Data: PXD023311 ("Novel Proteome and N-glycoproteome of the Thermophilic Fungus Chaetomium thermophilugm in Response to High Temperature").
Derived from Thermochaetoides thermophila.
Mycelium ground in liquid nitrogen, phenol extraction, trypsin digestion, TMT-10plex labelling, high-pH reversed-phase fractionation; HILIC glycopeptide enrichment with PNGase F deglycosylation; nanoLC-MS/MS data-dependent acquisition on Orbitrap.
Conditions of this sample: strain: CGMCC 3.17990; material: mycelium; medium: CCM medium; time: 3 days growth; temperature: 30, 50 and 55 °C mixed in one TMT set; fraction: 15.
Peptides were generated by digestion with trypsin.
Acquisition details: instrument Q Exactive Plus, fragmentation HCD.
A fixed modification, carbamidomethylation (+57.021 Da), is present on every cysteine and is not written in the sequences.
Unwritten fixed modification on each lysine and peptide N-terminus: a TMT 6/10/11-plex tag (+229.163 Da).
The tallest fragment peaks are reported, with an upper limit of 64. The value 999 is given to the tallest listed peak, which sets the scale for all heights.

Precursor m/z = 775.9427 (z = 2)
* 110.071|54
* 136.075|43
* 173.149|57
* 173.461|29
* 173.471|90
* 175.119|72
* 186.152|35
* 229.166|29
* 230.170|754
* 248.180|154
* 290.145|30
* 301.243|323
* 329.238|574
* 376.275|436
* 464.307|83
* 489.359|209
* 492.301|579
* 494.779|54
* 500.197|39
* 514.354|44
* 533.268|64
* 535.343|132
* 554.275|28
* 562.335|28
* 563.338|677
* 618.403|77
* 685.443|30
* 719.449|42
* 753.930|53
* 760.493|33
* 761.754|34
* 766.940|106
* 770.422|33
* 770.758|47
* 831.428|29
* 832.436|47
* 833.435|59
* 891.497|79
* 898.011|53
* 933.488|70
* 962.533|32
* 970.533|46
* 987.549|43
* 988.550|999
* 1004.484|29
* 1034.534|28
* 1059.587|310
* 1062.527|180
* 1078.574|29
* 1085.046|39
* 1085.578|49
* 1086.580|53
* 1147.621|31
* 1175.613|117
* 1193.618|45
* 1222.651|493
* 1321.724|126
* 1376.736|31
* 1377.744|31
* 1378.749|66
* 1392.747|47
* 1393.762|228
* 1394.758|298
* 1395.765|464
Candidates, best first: {"VYAPDGTEIK": 0.99}
Mods: only the fixed ones
Elemental formula: C65[13C]8H117N13[15N]2O21
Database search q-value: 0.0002
Organism: Chaetomium thermophilum
Order taken from the database: D5-G6
Fragment annotation: 136.075 (immonium Y), 230.170 (intact tag), 301.243 (a1), 329.238 (b1), 376.275 (y1), 464.307 (a2), 489.359 (y2), 492.301 (b2), 494.779 (y7^2), 500.197 (int. PDGTE), 535.343 (a3), 563.338 (b3), 618.403 (y3), 719.449 (y4), 766.940 (prec-H2O^2), 832.436 (b6), 891.497 (y6), 933.488 (b7), 970.533 (y7-H2O), 988.550 (y7), 1034.534 (a8), 1059.587 (y8), 1062.527 (b8), 1147.621 (a9), 1175.613 (b9), 1222.651 (y9)